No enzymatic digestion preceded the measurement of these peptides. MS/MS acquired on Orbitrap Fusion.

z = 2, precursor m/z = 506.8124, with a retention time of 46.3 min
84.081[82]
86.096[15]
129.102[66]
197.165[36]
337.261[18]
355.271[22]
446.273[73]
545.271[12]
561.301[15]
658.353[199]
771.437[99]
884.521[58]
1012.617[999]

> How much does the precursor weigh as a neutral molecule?
The neutral mass is 1011.610 Da, from (m/z − 1.00728) × 2.

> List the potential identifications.
KLLPDGRTL
Probability correct: 95%

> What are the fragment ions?
ion	m/z
imm. K-NH3	84.081
imm. L/I	86.096
b3-H2O	337.261
b3	355.271
y4	446.273
y5	561.301
y6	658.353
y7	771.437
y8	884.521
prec	1012.617